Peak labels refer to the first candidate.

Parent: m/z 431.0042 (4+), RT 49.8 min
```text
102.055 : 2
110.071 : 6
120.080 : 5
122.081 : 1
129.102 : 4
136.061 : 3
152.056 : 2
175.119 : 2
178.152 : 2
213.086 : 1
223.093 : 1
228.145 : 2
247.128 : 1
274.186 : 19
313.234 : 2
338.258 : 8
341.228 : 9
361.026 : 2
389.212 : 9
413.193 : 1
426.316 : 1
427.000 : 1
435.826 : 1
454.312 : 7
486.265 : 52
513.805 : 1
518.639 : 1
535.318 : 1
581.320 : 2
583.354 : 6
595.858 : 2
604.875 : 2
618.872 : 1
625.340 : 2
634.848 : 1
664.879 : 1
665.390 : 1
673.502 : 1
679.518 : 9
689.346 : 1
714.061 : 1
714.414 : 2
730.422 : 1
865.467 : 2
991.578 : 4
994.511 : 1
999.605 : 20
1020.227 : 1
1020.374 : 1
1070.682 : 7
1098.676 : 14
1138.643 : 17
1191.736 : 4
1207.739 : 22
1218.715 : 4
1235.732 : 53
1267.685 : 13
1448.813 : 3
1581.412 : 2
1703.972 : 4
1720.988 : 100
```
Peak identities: 175.119 -> y1, 274.186 -> y2, 389.212 -> y3, 486.265 -> y4, 991.578 -> y8, 1138.643 -> y9, 1267.685 -> y10, 228.145 -> b2, 341.228 -> b3, 454.312 -> b4, 583.354 -> b5, 730.422 -> b6, 999.605 -> b8, 1098.676 -> b9, 1235.732 -> b10, 625.340 -> y10-18^2, 1218.715 -> b10-17, 313.234 -> a3, 426.316 -> a4, 1070.682 -> a9, 1207.739 -> a10, 1720.988 -> p, 213.086 -> internal-PD, 102.055 -> immonium E, 110.071 -> immonium H, 120.080 -> immonium F
ID: RALLEFLRVHPDVR 99%
Elemental formula: C78H129N25O19; Intensity explained: 83%; Cleavages seen: 11 of 13; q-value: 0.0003; Neutral mass: 1719.988 Da; Order not fixed by the main ion series: R1-A2, L7-R8

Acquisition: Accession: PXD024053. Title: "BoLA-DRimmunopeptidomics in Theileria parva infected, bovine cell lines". Source species: Bos taurus. Immunopeptidomics of Theileria parva-infected bovine lymphocyte cell lines with defined BoLA genotypes, to identify parasite peptides presented by BoLA-I and BoLA-DR as candidate T-cell antigens. These runs hold BoLA-DR (ILA-21) eluted peptides from individual cell lines, split into pooled odd and even HPLC fractions. Measurement was carried out with no protease digestion.